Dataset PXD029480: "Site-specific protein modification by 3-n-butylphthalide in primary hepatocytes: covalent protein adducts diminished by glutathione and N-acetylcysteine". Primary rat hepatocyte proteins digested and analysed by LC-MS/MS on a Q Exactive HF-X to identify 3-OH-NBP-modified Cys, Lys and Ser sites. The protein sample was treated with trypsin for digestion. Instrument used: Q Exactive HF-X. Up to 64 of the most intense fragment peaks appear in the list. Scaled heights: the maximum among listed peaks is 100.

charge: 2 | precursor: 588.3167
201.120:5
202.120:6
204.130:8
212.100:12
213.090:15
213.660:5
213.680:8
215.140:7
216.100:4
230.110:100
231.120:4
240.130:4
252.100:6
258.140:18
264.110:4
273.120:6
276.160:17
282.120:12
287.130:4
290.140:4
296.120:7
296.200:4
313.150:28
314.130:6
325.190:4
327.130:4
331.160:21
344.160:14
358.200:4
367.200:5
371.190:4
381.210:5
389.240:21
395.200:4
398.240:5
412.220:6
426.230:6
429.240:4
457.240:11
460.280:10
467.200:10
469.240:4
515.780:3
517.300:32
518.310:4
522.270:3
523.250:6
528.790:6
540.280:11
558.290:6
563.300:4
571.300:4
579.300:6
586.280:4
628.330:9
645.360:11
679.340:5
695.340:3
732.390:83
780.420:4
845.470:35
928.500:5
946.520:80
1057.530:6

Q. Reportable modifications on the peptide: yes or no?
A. Nope.

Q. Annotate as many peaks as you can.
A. 276.160 y2 | 389.240 y3 | 460.280 y4 | 517.300 y5 | 645.360 y6 | 732.390 y7 | 845.470 y8 | 946.520 y9 | 230.110 b2 | 331.160 b3 | 258.140 y2-H2O | 628.330 y6-NH3 | 928.500 y9-H2O | 528.790 y10-H2O(2+) | 212.100 b2-H2O | 213.090 b2-NH3 | 313.150 b3-H2O | 314.130 b3-NH3 | 426.230 b4-H2O | 202.120 a2 | 215.140 int. TI | 216.100 int. SQ | 273.120 int. SQG | 344.160 int. SQGA | 371.190 int. GAIE

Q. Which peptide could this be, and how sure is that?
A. TQTISQGAIEK, 99%